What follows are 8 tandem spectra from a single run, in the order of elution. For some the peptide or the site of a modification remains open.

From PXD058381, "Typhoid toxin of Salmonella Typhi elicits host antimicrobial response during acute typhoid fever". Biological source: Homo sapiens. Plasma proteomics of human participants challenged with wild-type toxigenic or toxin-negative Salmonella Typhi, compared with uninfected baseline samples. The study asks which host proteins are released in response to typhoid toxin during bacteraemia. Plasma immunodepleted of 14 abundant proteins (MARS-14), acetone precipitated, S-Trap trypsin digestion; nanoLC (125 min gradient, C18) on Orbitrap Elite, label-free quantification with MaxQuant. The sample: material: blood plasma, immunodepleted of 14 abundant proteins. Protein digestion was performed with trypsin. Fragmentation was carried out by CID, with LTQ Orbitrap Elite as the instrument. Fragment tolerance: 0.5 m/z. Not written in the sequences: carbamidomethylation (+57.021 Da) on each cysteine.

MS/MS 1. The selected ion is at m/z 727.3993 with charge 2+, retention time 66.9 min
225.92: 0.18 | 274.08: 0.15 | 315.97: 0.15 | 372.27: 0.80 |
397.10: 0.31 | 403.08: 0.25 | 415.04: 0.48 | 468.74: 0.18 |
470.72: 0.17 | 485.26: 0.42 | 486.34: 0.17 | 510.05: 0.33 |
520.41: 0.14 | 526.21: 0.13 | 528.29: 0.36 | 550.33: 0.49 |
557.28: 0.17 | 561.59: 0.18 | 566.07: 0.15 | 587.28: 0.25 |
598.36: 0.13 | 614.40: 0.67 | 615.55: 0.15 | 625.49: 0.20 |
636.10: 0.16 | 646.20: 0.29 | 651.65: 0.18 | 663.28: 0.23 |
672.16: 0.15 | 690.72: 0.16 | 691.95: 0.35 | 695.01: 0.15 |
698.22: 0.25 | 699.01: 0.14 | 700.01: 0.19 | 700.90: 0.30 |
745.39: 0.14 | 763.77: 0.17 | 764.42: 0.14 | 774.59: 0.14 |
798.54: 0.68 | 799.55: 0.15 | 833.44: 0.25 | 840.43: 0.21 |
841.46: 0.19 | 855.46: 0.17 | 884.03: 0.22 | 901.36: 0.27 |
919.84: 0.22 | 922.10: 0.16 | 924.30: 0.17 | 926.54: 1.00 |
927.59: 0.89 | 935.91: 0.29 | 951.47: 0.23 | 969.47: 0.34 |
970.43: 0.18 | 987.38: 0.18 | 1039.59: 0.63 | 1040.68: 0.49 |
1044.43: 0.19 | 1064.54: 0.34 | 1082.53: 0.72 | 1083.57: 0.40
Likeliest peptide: LN[Deamidated]GEIQALELPQK
ID confidence: 0.99
Other contenders: none close
Calculated monoisotopic mass: 1452.7824 Da
From protein: Apolipoprotein B-100 (APOB, P04114)
Protein's organism: Homo sapiens
Precursor neutral mass: 1452.784 Da
Stretches of unproven order: L1-E4, A7-L8, P11-K13
Ions assigned:
926.54 → y8
372.27 → y3
1082.53 → b10
798.54 → y7
614.40 → y5
1039.59 → y9
1040.68 → y9 isotope
415.04 → b4
485.26 → y4
1083.57 → b10 isotope
528.29 → b5
1064.54 → b10-H2O
969.47 → b9
397.10 → b4-H2O
951.47 → b9-H2O
840.43 → b8
970.43 → b9 isotope
486.34 → y4 isotope
799.55 → y7 isotope
615.55 → y5 isotope
520.41 → y9++

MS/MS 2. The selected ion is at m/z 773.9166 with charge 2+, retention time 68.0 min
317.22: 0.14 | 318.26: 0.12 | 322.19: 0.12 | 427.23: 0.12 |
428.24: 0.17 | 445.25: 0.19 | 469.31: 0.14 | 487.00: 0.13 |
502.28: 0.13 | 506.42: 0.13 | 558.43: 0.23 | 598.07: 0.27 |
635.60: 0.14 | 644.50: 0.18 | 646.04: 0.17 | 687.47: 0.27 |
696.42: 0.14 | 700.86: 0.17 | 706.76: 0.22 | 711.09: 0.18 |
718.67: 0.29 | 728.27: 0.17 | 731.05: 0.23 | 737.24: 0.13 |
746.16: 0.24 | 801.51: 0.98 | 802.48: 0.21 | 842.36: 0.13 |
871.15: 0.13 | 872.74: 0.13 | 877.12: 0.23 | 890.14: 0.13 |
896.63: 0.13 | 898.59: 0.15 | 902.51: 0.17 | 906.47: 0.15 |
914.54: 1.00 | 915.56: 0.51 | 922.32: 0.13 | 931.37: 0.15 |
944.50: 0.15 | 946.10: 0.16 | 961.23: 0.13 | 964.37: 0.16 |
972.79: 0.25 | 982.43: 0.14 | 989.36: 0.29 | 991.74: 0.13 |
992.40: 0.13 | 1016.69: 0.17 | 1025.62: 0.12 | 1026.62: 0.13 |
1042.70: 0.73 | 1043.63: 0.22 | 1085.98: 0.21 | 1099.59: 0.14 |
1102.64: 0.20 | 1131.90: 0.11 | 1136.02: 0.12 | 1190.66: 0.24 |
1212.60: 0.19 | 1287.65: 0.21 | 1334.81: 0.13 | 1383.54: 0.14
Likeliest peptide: [Formyl]-KGGSFQLNELQGLK
ID confidence: 0.70
Other contenders: K[Formyl]GGSFQLNELQGLK (prob. 0.10)
The site of the modification is ambiguous.
From protein: Lactotransferrin (LTF, P02788)
Protein's organism: Homo sapiens
Precursor neutral mass: 1545.819 Da
Ions assigned (best match):
914.54 → y8
801.51 → y7
1042.70 → y9
915.56 → y8 isotope
989.36 → b9
687.47 → y6
558.43 → y5
1043.63 → y9 isotope
1287.65 → b12
802.48 → y7 isotope
1102.64 → b10
1212.60 → b11-H2O
445.25 → y4
428.24 → y4-NH3
317.22 → y3
842.36 → b8-H2O
1025.62 → y9-NH3
427.23 → y4-H2O

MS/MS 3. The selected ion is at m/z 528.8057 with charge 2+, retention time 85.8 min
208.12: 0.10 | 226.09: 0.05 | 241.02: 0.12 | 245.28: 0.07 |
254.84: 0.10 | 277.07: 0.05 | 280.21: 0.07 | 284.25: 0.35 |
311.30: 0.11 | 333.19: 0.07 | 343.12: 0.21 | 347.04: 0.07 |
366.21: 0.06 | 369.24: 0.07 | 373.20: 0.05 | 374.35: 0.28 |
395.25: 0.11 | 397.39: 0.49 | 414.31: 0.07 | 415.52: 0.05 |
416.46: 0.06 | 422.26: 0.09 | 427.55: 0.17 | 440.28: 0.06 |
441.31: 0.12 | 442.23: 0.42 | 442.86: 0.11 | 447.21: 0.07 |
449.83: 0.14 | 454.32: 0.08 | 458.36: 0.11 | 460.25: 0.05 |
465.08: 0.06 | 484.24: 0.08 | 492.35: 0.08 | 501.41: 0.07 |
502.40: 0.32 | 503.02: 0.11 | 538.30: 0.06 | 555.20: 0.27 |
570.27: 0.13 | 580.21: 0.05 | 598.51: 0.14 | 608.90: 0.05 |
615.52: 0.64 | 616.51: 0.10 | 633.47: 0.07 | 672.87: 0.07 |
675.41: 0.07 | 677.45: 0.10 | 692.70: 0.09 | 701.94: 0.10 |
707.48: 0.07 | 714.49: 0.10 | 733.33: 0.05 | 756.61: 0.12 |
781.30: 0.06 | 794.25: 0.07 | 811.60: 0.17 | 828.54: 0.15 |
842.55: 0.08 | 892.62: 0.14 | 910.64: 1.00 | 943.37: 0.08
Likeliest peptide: [Formyl]-LSNVLQQVK
ID confidence: 0.90
Other contenders: none close
Calculated monoisotopic mass: 1055.5975 Da
From protein: Apolipoprotein B-100 (APOB, P04114)
Protein's organism: Homo sapiens
Precursor neutral mass: 1055.597 Da
Stretches of unproven order: none
Ions assigned:
910.64 → b8
615.52 → y5
442.23 → b4
502.40 → y4
374.35 → y3
343.12 → b3
811.60 → b7
828.54 → y7
598.51 → y5-NH3
892.62 → b8-H2O
458.36 → y8++
616.51 → y5 isotope
714.49 → y6
414.31 → a4
538.30 → b5-NH3

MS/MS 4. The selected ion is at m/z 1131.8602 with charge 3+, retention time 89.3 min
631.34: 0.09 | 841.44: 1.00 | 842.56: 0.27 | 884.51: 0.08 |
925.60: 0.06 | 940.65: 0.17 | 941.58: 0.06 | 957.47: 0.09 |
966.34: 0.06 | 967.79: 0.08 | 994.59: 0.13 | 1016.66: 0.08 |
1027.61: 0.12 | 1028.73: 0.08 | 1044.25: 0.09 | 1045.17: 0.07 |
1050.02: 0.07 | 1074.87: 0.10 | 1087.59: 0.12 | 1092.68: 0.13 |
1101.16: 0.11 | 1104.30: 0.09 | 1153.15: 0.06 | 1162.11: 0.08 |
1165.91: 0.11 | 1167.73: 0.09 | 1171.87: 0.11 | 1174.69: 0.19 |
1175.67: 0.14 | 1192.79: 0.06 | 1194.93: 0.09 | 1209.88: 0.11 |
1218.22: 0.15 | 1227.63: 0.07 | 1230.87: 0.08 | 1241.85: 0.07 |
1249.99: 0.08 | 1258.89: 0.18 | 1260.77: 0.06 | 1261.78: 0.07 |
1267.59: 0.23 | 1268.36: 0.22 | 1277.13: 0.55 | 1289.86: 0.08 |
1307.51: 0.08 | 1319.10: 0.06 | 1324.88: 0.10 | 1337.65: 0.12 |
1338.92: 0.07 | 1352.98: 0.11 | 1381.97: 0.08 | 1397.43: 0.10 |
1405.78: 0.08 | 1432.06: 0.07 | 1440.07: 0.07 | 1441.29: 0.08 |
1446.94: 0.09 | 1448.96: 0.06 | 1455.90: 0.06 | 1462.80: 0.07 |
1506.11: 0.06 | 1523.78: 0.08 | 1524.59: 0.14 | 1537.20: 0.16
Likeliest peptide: DLTSLGHNENQQGSFSSQGGSSFSVPIFYSSK selected as M+1
ID confidence: 0.20
Other contenders: DLTSLGHNENQQGSFSSQ[Deamidated]GGSSFSVPIFYSSK (prob. 0.15); DLTSLGHNEN[Deamidated]QQGSFSSQGGSSFSVPIFYSSK (prob. 0.15); DLTSLGHN[Deamidated]ENQQGSFSSQGGSSFSVPIFYSSK (prob. 0.10)
Precursor neutral mass: 3392.559 Da (M+1 peak)
Ions assigned (best match):
841.44 → y7
842.56 → y7 isotope
1267.59 → b25-H2O++
1174.69 → y10
940.65 → y8
1218.22 → b24-H2O++
1175.67 → y10 isotope
994.59 → b19++
1092.68 → y21++
1337.65 → b12
1027.61 → y9
1101.16 → b22-H2O++
631.34 → y5
1381.97 → b27++
1405.78 → y13
1261.78 → y11
1462.80 → y14
941.58 → y8 isotope

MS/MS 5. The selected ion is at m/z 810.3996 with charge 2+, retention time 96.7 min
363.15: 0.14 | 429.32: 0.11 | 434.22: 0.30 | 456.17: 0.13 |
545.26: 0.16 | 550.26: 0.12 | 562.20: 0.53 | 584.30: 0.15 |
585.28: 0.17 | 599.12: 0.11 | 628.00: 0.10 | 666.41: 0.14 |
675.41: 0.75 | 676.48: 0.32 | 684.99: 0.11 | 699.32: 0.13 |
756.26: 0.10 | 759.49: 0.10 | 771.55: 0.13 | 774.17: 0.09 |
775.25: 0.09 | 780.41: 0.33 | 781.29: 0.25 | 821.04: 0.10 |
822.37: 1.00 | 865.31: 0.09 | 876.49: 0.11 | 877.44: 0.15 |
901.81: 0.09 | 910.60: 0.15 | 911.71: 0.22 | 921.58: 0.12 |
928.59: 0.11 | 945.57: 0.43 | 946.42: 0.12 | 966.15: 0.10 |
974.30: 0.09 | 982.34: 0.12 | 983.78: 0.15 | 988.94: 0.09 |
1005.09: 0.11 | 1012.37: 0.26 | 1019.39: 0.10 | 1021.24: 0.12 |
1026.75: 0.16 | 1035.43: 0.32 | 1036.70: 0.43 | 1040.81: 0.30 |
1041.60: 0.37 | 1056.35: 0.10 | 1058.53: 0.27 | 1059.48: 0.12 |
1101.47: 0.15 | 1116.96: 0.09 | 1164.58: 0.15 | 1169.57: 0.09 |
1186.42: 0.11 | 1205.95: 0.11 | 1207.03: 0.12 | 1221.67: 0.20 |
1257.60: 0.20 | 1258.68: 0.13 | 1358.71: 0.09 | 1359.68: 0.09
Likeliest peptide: [Formyl]-LEQGENVFLQATDK
ID confidence: 0.85
Other contenders: none close
Calculated monoisotopic mass: 1618.7839 Da
From protein: Complement C1q subcomponent subunit B (C1QB, P02746)
Protein's organism: Homo sapiens
Precursor neutral mass: 1618.785 Da
Stretches of unproven order: L1-Q3, D13-K14
Ions assigned:
822.37 → y7
675.41 → y6
562.20 → y5
945.57 → b8
780.41 → b7-H2O
1035.43 → y9
676.48 → y6 isotope
434.22 → y4
1058.53 → b9
1257.60 → b11
1221.67 → y11
585.28 → b5
545.26 → y5-NH3
1164.58 → y10
363.15 → y3
699.32 → b6
456.17 → b4
1258.68 → b11 isotope
921.58 → y8
946.42 → b8 isotope
1059.48 → b9 isotope
1169.57 → b10-NH3
1358.71 → b12
1359.68 → b12 isotope

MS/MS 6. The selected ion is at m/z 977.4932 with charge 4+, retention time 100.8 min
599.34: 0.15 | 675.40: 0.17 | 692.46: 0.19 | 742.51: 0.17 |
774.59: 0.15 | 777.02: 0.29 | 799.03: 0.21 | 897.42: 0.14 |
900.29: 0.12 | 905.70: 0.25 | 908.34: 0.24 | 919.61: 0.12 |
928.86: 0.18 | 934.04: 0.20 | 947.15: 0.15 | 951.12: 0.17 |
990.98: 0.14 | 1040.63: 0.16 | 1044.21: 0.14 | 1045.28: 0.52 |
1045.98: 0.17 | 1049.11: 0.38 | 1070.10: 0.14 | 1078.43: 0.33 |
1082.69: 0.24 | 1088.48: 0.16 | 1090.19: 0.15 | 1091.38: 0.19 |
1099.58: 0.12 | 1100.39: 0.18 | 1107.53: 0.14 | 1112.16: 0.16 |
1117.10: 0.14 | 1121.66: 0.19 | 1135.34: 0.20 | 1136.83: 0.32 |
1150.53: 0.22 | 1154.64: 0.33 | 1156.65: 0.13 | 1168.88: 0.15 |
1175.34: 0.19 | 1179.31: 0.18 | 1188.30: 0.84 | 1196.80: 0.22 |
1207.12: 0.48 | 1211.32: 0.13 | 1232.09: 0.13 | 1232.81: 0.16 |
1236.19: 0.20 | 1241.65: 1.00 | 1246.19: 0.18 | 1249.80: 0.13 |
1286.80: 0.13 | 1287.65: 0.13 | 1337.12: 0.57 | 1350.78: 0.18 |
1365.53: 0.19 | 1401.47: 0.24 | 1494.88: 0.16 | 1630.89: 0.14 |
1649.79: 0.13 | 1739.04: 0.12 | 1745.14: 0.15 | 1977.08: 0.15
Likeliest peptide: not identified
Precursor neutral mass: 3905.944 Da

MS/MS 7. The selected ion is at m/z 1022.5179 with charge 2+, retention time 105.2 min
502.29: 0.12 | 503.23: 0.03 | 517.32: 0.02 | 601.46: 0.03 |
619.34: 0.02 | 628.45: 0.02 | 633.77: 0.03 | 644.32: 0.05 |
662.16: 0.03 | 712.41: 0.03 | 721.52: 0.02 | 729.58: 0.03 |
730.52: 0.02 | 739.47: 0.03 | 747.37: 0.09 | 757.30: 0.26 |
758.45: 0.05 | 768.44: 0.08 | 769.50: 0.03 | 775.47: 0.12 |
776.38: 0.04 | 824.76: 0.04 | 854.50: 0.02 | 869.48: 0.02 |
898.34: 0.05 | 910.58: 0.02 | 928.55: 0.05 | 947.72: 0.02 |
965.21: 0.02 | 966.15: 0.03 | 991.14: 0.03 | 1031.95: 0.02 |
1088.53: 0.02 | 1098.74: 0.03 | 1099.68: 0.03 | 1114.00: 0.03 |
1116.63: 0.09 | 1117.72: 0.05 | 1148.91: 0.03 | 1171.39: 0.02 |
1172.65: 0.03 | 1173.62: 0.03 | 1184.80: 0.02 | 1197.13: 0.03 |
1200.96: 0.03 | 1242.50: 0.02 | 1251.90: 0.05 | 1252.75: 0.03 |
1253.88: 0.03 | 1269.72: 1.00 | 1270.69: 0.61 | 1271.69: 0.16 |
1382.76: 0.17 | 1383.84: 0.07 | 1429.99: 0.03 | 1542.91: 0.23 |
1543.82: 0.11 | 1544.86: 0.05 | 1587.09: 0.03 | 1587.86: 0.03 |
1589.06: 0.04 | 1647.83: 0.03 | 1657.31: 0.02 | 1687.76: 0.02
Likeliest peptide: [Formyl]-KSDVGFLPPFPTLDPEEK
ID confidence: 0.25
Other contenders: K[Formyl]SDVGFLPPFPTLDPEEK (prob. 0.10)
The site of the modification is ambiguous.
Precursor neutral mass: 2043.021 Da
Ions assigned (best match):
1269.72 → y11
1270.69 → y11 isotope
1542.91 → b14
1382.76 → y12
775.47 → b7
502.29 → y4
1543.82 → b14 isotope
1116.63 → b10
747.37 → a7
1383.84 → y12 isotope
644.32 → b6-H2O
928.55 → y8
1117.72 → b10 isotope
776.38 → b7 isotope
1172.65 → y10
503.23 → y4 isotope
1099.68 → b10-NH3
712.41 → y6-H2O
1098.74 → b10-H2O
854.50 → b8-H2O
910.58 → y8-H2O

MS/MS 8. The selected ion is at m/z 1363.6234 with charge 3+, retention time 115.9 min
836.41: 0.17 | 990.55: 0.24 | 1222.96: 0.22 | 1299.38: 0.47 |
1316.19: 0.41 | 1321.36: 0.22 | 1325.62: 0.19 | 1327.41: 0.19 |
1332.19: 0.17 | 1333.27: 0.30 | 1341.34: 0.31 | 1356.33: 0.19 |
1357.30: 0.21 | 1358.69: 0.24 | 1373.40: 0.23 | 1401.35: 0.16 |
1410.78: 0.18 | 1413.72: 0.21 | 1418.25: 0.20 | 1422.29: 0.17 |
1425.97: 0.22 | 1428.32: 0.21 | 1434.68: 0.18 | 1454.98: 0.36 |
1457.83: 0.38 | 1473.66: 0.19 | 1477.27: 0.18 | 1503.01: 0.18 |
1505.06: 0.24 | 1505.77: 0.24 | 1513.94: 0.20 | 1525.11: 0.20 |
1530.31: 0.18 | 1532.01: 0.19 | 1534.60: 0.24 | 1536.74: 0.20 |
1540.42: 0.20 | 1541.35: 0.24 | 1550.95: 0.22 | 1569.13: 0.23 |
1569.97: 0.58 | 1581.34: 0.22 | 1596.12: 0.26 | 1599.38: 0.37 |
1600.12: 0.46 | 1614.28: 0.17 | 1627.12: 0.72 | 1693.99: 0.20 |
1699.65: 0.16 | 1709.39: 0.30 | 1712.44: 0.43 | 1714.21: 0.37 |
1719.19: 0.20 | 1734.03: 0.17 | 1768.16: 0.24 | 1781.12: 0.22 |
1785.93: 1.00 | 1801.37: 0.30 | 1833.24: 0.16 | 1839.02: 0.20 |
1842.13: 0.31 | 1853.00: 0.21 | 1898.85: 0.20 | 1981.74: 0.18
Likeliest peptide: EYLIM[Oxidation]GLDGATYDLEGHPQYLLDSN[Deamidated]SWIEEMPSER
ID confidence: 0.70
Other contenders: EYLIM[Oxidation]GLDGATYDLEGHPQ[Deamidated]YLLDSNSWIEEMPSER (prob. 0.15)
The site of the modification is ambiguous.
Precursor neutral mass: 4087.848 Da
Ions assigned (best match):
1785.93 → y31++
1627.12 → y28++
1569.97 → y27++
1712.44 → y30++
1316.19 → y22++
1454.98 → y24++
1842.13 → y32++
1801.37 → b31++
1505.77 → y25++
1541.35 → y26++ or b27-H2O++
990.55 → y8
1413.72 → b25++
1898.85 → y33++
1325.62 → b12-H2O
1356.33 → b24++
836.41 → b7